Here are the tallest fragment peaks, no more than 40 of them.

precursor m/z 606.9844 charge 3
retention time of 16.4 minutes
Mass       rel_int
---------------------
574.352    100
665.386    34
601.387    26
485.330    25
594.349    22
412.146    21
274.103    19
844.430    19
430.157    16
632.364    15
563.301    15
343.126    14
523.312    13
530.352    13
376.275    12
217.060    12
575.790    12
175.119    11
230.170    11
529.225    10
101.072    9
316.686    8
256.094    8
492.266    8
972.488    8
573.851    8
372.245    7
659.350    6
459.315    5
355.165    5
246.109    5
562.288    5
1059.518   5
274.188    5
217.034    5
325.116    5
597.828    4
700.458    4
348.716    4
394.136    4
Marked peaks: 175.12 y1 +R, 274.19 y2 +V, 659.35 y5 +QQE, 844.43 y7 +GQ, 972.49 y8 +Q, 1059.52 y9 +S, 372.25 b2 +(tmt)-AA, 485.33 b3 +L, 632.36 b4 +M(ox), 101.07 immonium Q, 230.17 intact tag
Interpretation: (tmt)-AALM(ox)QSQGQQQEVR (0.99)
Mass error: +3.1 ppm; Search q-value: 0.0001; Protein match: Nuclear mitotic apparatus protein 1 (Numa1, F1LW91); Position in protein: 973-986; Protein's organism: Rattus norvegicus

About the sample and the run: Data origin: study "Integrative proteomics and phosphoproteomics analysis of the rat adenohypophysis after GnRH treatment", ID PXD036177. Sample origin: Rattus norvegicus. Recorded for this sample: material: adenohypophysis; multiplexed conditions: negative control and GnRH (gonadorelin) treated. Digest: trypsin. Fragmentation by HCD; spectra measured on Q Exactive HF.